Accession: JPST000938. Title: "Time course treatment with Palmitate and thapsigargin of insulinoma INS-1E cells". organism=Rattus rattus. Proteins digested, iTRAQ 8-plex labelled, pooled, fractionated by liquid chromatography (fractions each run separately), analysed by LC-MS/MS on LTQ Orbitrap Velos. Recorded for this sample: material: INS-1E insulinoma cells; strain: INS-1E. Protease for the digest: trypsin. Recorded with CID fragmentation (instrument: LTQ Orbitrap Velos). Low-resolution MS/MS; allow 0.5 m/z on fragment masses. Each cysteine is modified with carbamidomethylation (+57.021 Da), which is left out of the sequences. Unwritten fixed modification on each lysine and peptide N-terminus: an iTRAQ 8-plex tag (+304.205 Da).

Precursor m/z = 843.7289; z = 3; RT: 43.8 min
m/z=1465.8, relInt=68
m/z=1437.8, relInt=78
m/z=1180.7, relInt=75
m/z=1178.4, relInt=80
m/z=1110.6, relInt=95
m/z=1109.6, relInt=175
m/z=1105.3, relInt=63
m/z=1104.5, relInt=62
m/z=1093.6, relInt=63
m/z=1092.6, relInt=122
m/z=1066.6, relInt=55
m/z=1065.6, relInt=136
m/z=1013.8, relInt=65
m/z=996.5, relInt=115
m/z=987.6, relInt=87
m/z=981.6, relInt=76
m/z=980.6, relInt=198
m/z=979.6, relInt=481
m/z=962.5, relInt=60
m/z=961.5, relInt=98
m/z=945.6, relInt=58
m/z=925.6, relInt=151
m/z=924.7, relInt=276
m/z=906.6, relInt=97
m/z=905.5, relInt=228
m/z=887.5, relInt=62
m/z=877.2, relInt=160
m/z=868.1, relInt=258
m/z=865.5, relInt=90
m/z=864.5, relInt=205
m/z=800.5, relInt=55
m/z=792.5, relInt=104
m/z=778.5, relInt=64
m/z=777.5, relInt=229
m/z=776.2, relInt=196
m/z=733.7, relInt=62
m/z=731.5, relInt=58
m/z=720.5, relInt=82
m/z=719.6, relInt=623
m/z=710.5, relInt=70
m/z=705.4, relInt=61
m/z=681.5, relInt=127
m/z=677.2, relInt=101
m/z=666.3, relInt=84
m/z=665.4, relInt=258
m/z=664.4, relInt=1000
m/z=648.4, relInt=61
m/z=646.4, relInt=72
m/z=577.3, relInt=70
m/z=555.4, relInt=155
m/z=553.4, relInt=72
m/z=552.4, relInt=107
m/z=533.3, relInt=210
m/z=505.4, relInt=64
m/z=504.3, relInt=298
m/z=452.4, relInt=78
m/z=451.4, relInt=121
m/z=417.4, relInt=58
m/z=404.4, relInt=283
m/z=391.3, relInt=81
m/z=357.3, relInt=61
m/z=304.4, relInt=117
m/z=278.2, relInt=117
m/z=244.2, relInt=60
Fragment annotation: 304.4 = y2 +ER, 417.4 = y3 +I, 504.3 = y4 +S, 664.4 = y5 +C, 777.5 = y6 +I, 864.5 = y7 +S, 979.6 = y8 +D, 1092.6 = y9 +I, 404.4 = b1 +V, 533.3 = b2 +E, 648.4 = b3 +N[+0.9840], 705.4 = b4 +G, 792.5 = b5 +S, 905.5 = b6 +L, 1065.6 = b7 +C, 1180.7 = b8 +D, 1437.8 = b10 +QE, 719.6 = b10 2+, 776.2 = b11 2+ +I, 877.2 = b13 2+ +DS, 1013.8 = b15 2+ +IC, 1178.4 = b18 2+ +SIE, 961.5 = y8-H2O, 887.5 = b6-H2O, 710.5 = b10-H2O 2+, 868.1 = b13-H2O 2+, 924.7 = b14-H2O 2+, 1104.5 = b17-H2O 2+, 665.4 = y5 iso1, 778.5 = y6 iso1, 865.5 = y7 iso1, 906.6 = b6 iso1, 980.6 = y8 iso1, 1066.6 = b7 iso1, 1093.6 = y9 iso1
Putative peptide: VEN[+0.9840]GSLCDQEIDSICSIER (95%)
PTMs: deamidation on N3
Monoisotopic mass: 2528.1677 Da
Precursor error: -1.1 ppm
Explained intensity: 72%
Backbone bonds with an ion: 17 of 18
Source protein: Phosphatidylinositol 3,4,5-trisphosphate 3-phosphatase and dual-specificity protein phosphatase PTEN (Pten, O54857)
Position in protein: 290-308